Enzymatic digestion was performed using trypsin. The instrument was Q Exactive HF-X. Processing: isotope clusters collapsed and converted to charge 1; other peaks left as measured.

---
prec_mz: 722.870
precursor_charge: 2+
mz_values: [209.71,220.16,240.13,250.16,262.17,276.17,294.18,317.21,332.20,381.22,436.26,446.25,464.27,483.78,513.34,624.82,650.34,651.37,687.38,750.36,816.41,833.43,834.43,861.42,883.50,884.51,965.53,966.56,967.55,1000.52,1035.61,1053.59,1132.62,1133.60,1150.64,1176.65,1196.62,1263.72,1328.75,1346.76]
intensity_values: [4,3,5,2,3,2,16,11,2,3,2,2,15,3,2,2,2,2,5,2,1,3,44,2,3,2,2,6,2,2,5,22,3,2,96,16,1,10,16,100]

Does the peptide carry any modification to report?
Yes. Present: phosphorylation on T1, a SILAC label on K5 and a SILAC label on K12.

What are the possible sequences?
T(ph)LPSK(+4)PSWPSEK(+4)
ID confidence: near certain
Runners-up: nothing close

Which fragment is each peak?
1150.64	y(10)
834.43	y(7)
1053.59	y(9)
294.18	b(3)-H3PO4
464.27	y(4)
317.21	int(PSK(+4))
1263.72	y(11)
966.56	y(8)
687.38	int(PSK(+4)PSW)
1132.62	y(10)-H2O
220.16	int(SK(+4))
483.78	y(8)++
381.22	b(4)-H3PO4
883.50	b(8)-H3PO4
262.17	y(2)-H2O
1133.60	y(10)-NH3
513.34	b(5)-H3PO4
650.34	y(5)
446.25	y(4)-H2O
1196.62	b(11)-H3PO4

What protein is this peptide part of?
B-cell linker protein (BLNK, Q8WV28), residues 135 to 146.